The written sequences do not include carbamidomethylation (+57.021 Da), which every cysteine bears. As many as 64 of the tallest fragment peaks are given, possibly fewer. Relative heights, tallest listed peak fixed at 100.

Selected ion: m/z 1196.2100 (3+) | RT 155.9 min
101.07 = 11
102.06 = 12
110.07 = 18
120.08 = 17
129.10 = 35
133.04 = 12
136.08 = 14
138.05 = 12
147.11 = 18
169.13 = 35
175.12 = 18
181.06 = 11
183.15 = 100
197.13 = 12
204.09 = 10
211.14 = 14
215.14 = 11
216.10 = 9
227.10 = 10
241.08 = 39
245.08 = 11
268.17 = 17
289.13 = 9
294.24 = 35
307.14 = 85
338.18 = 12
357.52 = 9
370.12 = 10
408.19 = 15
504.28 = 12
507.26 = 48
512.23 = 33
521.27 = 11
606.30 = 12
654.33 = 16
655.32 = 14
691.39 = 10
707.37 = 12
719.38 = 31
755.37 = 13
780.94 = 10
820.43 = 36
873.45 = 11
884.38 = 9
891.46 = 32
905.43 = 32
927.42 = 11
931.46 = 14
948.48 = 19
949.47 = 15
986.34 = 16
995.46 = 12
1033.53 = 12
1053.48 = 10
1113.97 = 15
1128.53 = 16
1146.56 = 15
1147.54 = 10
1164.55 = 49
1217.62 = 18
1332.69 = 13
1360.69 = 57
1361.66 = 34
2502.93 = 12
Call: SQGPVHITAGSEPVPIGEDEDDDLDQETFSICK isolated at M+1
ID confidence: 65%
Other possibilities: SQGPVHITAGSEPVPIGEDEDDDLDQ[Deamidated]ETFSICK 25%
From protein: Chromodomain-helicase-DNA-binding protein 2 (CHD2, O14647)
Organism: Homo sapiens
Measured neutral mass: 3585.608 Da (M+1 peak)
Assigned peaks, assuming the first: 307.14 y2 | 1360.69 b14 | 1164.55 b12 | 507.26 y4 | 820.43 b8 | 129.10 y1-18 | 512.23 int PIGED | 891.46 b9 | 719.38 b7 | 948.48 b10 | 147.11 y1 | 110.07 imm H | 120.08 imm F | 268.17 int PIG | 654.33 y5 | 931.46 b10-17 | 755.37 y6 | 1332.69 a14 | 133.04 imm C(cam) | 606.30 b6 | 102.06 imm E | 101.07 imm Q | 873.45 b9-18 | 691.39 a7 | 1147.54 b12-17 | 289.13 y2-18 | 216.10 b2

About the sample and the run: In terms of species, the sample is from Homo sapiens. Sample conditions: material: peripheral blood mononuclear cells; treatment: inflammatory stimulation plus dexamethasone; extract: nuclear proteins; method: Q Exactive LC-MS/MS. The sample was digested using trypsin. Ion dissociation was performed by HCD.